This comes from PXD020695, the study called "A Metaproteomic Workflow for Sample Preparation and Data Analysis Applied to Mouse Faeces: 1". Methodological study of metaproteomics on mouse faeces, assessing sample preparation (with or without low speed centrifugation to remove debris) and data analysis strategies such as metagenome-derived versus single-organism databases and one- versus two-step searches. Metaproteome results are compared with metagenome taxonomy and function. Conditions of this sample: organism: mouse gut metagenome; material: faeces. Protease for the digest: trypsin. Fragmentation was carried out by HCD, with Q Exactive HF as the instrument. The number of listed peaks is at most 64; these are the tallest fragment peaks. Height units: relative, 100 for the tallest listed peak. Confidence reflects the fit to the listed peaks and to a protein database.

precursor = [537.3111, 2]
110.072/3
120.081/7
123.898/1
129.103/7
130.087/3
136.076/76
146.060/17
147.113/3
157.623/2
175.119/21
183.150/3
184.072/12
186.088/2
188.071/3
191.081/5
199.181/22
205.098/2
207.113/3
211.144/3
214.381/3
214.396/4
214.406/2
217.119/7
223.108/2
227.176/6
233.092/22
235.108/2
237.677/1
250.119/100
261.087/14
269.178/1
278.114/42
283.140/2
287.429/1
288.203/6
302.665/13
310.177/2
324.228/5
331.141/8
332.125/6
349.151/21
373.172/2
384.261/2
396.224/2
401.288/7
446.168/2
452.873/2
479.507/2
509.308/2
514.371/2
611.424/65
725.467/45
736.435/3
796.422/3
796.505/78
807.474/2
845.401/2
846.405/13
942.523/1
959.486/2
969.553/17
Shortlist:
#1 NYANPLLLR, near certain, 99%
PTMs: none
Precursor mass error: +4.4 ppm
Matched intensity: 76%
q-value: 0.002
Measured neutral mass: 1072.608 Da
Order not shown by the fragments: N1-Y2
What each peak is:
mz,ion
250.119,a2
796.505,y7
136.076,Y immonium
611.424,y5
725.467,y6
278.114,b2
199.181,int LL-CO
349.151,b3
175.119,y1
261.087,b2-NH3
331.141,b3-H2O
401.288,y3
227.176,int LL
332.125,b3-NH3
288.203,y2
324.228,int PLL
211.144,int PL
183.150,int PL-CO
207.113,int YA-CO
235.108,int YA
384.261,y3-NH3
514.371,y4
283.140,int ANP
446.168,b4-NH3
186.088,int AN
396.224,int ANPL